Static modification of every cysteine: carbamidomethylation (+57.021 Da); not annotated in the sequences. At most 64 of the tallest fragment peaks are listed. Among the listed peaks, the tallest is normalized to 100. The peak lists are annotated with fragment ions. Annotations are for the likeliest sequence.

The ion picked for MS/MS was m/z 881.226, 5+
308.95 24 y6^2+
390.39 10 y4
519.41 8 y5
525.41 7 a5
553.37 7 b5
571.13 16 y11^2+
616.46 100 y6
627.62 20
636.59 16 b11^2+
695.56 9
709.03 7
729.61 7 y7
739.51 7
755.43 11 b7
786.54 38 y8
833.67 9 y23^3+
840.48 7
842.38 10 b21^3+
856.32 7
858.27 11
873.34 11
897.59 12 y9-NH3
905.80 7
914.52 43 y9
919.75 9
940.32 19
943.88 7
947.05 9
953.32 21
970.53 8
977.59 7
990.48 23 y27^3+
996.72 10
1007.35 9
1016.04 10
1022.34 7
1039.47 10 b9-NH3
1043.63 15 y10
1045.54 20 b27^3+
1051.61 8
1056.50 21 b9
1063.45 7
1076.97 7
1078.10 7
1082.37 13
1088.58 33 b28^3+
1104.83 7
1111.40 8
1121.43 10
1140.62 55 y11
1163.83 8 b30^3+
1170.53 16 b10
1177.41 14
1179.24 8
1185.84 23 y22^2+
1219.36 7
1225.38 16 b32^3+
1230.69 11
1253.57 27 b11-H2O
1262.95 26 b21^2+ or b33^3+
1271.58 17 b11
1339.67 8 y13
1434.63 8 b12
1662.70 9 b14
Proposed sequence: SLTNHSDWDNTYLDIEKPKEHPADKQAQPEQGLPEASGR - confident
Theoretical neutral mass: 4401.0898 Da
Intensity explained: 68%
Cleavages seen: 20 of 38
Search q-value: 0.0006
Source protein: Synaptopodin 2-like protein (SYNPO2L, A0A6J0TH30)
Protein positions: 395-433
Protein's organism: Pogona vitticeps
Precursor neutral mass: 4401.094 Da
Order not fixed by the main ion series: S1-H5, S6-D7, W8-D9, L13-D14, I15-E16, P18-H21, P22-Q26, A36-R39

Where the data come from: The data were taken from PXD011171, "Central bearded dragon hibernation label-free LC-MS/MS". The sample was prepared from Pogona vitticeps. Proteins were subjected to digestion with trypsin. The mass spectrometer used for acquisition was Orbitrap Fusion Lumos. Fragment masses are of low resolution, good to about 0.5 m/z.